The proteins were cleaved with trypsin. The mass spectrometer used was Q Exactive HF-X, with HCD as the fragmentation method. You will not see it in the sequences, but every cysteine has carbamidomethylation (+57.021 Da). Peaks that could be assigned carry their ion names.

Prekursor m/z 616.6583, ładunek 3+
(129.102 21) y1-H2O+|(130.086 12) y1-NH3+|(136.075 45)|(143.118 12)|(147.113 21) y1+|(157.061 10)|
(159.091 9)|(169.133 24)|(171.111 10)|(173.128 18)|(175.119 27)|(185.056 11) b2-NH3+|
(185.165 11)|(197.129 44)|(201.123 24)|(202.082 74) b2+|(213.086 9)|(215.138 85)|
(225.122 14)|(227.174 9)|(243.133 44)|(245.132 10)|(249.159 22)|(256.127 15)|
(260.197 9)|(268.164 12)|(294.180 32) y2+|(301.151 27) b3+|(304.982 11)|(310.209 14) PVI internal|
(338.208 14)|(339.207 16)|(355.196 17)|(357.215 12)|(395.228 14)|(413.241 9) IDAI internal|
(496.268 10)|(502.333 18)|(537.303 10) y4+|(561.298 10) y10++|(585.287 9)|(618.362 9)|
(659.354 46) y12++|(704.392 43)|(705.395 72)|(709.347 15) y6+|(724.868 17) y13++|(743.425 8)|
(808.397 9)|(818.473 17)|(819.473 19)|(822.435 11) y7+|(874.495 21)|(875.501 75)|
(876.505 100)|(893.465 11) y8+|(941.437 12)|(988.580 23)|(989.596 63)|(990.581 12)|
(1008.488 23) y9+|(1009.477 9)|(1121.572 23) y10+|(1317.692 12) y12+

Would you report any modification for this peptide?
No reportable modification.

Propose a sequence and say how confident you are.
SNVVMPVIDAIGDKDFK
Match probability: 0.99

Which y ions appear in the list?
y1, y2, y4, y6, y7, y8, y9, y10, y12 and y13.

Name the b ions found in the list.
b2 and b3.

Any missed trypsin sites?
1 skipped, after K14.

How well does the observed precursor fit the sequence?
We calculate m/z 616.6572, so the error is +1.7 ppm.